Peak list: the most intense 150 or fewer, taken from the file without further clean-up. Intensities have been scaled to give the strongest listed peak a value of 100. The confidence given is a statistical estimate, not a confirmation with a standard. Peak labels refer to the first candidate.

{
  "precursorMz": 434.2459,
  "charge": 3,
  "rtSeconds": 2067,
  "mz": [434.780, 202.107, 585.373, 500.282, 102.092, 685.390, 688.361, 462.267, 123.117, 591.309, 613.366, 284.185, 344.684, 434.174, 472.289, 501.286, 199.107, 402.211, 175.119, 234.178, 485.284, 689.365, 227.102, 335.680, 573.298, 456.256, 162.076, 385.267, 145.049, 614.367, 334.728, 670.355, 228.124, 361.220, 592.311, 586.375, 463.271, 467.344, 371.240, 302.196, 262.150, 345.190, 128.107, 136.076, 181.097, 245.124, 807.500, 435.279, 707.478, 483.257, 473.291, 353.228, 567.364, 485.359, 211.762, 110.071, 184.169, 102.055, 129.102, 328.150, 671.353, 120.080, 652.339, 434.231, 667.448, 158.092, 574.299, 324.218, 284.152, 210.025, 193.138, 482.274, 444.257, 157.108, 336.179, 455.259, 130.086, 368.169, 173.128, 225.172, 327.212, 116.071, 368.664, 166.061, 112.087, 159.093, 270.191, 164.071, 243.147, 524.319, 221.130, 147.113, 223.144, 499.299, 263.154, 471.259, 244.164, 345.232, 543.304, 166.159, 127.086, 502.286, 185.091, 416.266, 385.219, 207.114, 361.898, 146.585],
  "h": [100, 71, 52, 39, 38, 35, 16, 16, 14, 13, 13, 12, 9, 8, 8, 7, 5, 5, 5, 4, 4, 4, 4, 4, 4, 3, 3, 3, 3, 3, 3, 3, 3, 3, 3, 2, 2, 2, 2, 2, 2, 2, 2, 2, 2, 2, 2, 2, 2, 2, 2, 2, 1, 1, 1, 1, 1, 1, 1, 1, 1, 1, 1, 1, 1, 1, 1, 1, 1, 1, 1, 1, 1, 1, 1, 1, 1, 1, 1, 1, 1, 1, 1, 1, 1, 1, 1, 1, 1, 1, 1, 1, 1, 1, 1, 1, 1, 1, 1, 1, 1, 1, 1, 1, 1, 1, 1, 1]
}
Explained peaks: 175.12 [y1 +R], 262.15 [y2 +S], 361.22 [y3 +V], 462.27 [y4 +T], 591.31 [y5 +E], 688.36 [y6 +P], 344.68 [y6++], 270.19 [b2 +RI], 371.24 [b3 +T], 500.28 [b4 +E], 613.37 [b5 +I], 157.11 [y1-H2O], 158.09 [y1-NH3], 245.12 [y2-NH3], 444.26 [y4-H2O], 573.30 [y5-H2O], 670.36 [y6-H2O], 335.68 [y6-H2O++], 127.09 [b2-NH3++], 353.23 [b3-H2O], 482.27 [b4-H2O], 483.26 [b4-NH3], 472.29 [a4], 585.37 [a5], 328.15 [int PET], 102.06 [immonium E], 112.09 [immonium R-NH3], 263.15 [y2 isotope], 336.18 [y6-H2O++ isotope], 345.19 [y6++ isotope], 463.27 [y4 isotope], 473.29 [a4 isotope], 501.29 [b4 isotope], 502.29 [b4 2nd isotope], 574.30 [y5-H2O isotope], 586.38 [a5 isotope], 592.31 [y5 isotope], 614.37 [b5 isotope], 671.35 [y6-H2O isotope], 689.37 [y6 isotope]
Possible identities:
1) RITEIPETVSR (confident, 99%)
Mods: none
Formula: C55H97N17O19
Calculated mass: 1299.7147 Da
Explained intensity: 38%
Bond coverage: 9 of 10
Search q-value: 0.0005

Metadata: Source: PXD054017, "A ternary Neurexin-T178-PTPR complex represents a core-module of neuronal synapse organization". The study's record names Mus musculus and Rattus norvegicus. Enzyme: trypsin.